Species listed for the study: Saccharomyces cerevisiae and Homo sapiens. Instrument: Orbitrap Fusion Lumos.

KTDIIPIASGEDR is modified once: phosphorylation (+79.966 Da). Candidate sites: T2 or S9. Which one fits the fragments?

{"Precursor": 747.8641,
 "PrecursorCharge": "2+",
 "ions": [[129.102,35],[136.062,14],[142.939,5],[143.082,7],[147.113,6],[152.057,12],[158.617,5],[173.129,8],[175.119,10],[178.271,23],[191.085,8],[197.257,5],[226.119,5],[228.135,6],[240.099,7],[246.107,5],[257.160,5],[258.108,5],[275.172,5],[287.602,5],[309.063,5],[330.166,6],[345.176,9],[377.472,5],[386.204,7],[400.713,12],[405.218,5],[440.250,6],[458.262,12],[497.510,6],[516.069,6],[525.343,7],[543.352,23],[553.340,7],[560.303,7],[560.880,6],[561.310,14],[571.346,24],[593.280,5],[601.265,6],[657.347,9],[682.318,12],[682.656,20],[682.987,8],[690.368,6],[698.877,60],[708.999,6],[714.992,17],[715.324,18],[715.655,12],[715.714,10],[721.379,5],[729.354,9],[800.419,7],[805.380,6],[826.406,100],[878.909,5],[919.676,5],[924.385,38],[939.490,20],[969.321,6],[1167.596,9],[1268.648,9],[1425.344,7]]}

It is S9, and not T2, that fits b4 at 458.262, b5 at 571.346 and y8 at 924.385. The modification is on S9: KTDIIPIAS(+79.97)GEDR.

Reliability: 0.99
Fragment assignments:
- 826.406: y8-98
- 698.877: precursor-98^2
- 924.385: y8
- 571.346: b5
- 543.352: a5
- 939.490: y9-98
- 458.262: b4
- 175.119: y1
- 1268.648: y12-98
- 729.354: y7-98
- 1167.596: y11-98
- 345.176: b3
- 553.340: b5-18
- 330.166: int(TDI)
- 440.250: b4-18